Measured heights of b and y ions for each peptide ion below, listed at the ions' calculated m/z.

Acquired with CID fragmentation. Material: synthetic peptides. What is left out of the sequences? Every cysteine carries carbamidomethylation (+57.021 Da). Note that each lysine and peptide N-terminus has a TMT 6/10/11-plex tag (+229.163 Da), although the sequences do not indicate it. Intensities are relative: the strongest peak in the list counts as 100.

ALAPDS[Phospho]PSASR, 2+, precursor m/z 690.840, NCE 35
517.273:100 <y5>
485.328:29 <b3>
697.408:24 <b5>
414.291:14 <b2>
896.351:11 <y8>
301.207:9 <b1>
799.298:8 <y7>
420.220:6 <y4>
333.188:5 <y3>
967.388:5 <y9>
262.151:4 <y2>
582.381:4 <b4>
1206.561:4 <b10>
1080.472:3 <y10>
484.198:2 <y9++>
540.740:2 <y10++>
684.271:2 <y6>
864.407:2 <b6>
1119.528:2 <b9>
342.639:1 <y6++>
448.679:1 <y8++>

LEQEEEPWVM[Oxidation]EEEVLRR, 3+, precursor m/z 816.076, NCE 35
794.893:100 <y12++>
987.483:6 <b6>
729.398:2 <b4>
730.372:2 <y11++>
858.441:2 <b5>
1136.554:2 <b16++>
859.414:1 <y13++>

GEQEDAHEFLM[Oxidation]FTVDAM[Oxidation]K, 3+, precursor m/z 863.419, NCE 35
766.848:100 <b11++>
636.788:76 <b9++>
563.254:58 <b8++>
788.362:58 <b5>
693.330:56 <b10++>
709.375:53 <y4>
840.382:47 <b12++>
808.444:41 <y5>
909.491:34 <y6>
997.954:34 <b15++>
1033.472:31 <b16++>
1056.560:31 <y7>
594.348:27 <y3>
900.947:25 <y13++>
890.906:24 <b13++>
498.733:20 <b7++>
376.276:17 <y1>
1203.595:17 <y8>
996.458:14 <b7>
523.311:12 <y2>
1125.501:10 <b8>
940.440:8 <b14++>
1106.990:8 <b17++>
958.460:7 <y14++>
1316.679:7 <y9>
1385.653:7 <b10>
673.335:5 <b4>
796.899:5 <y11++>
1272.569:5 <b9>
1463.748:5 <y10>
416.234:3 <b2>
528.784:2 <y7++>
544.293:2 <b3>
658.843:2 <y9++>
732.377:2 <y10++>
1022.982:2 <y15++>

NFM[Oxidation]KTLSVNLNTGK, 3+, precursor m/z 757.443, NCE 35
648.388:100 <y4>
811.971:67 <b10++>
875.515:67 <y6>
433.297:33 <y2>
534.345:33 <y3>
605.357:33 <b6++>
698.407:33 <b8++>

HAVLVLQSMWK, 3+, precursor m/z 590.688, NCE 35
562.355:100 <y2>
697.894:69 <b10++>
539.335:58 <b8++>
495.819:46 <b7++>
376.276:43 <y1>
604.855:29 <b9++>
431.789:22 <b6++>
693.396:20 <y3>
780.428:20 <y4>
375.247:17 <b5++>
749.487:13 <b5>
862.571:9 <b6>
390.717:8 <y4++>
454.747:5 <y5++>
908.486:5 <y5>
325.713:4 <b4++>
511.289:4 <y6++>
560.823:4 <y7++>
650.419:4 <b4>
537.335:2 <b3>
990.630:2 <b7>
1021.570:2 <y6>
281.681:1 <y2++>

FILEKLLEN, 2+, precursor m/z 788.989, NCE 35
722.963:100 <b8++>
658.441:58 <b7++>
601.899:42 <b6++>
545.357:20 <b5++>
732.449:16 <b4>
377.239:10 <b1>
490.323:9 <b2>
1087.656:9 <y7>
603.407:7 <b3>
845.529:7 <y5>
1200.740:6 <y8>
974.572:5 <y6>
1089.707:2 <b5>
1202.791:1 <b6>
1315.875:1 <b7>

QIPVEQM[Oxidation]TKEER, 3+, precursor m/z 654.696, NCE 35
304.162:100 <y2>
471.313:100 <b2>
583.805:100 <y7++>
746.387:100 <y10++>
829.963:100 <b10++>
894.484:100 <b11++>
358.229:50 <b1>
648.327:50 <y8++>
796.477:50 <b5>
802.929:50 <y11++>

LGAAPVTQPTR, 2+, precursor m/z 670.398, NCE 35
542.350:100 <b4>
798.447:93 <y7>
997.543:89 <y10>
471.313:61 <b3>
967.577:46 <b8>
869.484:38 <y8>
343.254:36 <b1>
400.276:26 <b2>
738.471:26 <b6>
940.521:20 <y9>
373.219:18 <y3>
839.519:16 <b7>
639.403:14 <b5>
1165.678:13 <b10>
602.326:11 <y5>
501.278:6 <y4>
399.727:3 <y7++>
701.394:3 <y6>
470.764:2 <y9++>
276.167:1 <y2>

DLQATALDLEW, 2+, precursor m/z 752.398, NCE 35
586.340:100 <b3>
942.546:46 <b7>
1170.657:30 <b9>
829.462:28 <b6>
1057.573:28 <b8>
657.377:16 <b4>
1299.699:13 <b10>
562.251:11 <y4>
675.335:11 <y5>
758.425:10 <b5>
334.140:8 <y2>
847.420:5 <y7>
918.457:5 <y8>
447.224:3 <y3>
458.281:2 <b2>